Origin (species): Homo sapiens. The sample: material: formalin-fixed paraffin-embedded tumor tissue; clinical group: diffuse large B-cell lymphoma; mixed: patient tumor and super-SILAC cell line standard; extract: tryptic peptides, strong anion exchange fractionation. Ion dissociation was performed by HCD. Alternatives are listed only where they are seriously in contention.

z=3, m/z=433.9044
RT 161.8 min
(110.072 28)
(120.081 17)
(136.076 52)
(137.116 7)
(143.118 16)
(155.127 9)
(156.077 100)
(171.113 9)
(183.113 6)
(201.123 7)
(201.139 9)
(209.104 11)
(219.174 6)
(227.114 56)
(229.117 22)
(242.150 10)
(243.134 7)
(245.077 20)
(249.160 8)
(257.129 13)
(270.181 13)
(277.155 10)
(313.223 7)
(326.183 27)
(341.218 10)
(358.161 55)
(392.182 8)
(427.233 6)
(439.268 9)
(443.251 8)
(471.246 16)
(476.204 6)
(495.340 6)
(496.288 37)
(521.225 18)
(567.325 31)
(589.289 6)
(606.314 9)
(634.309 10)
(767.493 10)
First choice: LDEIYVAGLVAH (prob. 99%)
Chemical formula: C60H94N14O18 | Error: +3.3 ppm | Share of listed intensity explained: 83% | Bond coverage: 10 of 11 | Protein match: Heterogeneous nuclear ribonucleoprotein Q (SYNCRIP, O60506) | Taxon: Homo sapiens
Identified fragments:
- 110.072: immonium H
- 136.076: immonium Y
- 143.118: int(VA-CO)
- 156.077: y1
- 171.113: int(VA)
- 201.123: a2
- 209.104: y2-H2O
- 227.114: y2
- 229.117: b2
- 242.150: int(AGL)
- 243.134: int(EI)
- 245.077: int(DE)
- 249.160: int(IY-CO)
- 270.181: int(GLV)
- 277.155: int(IY)
- 326.183: y3
- 341.218: int(VAGL)
- 358.161: b3
- 439.268: y4
- 443.251: a4
- 471.246: b4
- 496.288: y5
- 521.225: int(DEIY)
- 567.325: y6
- 606.314: a5
- 634.309: b5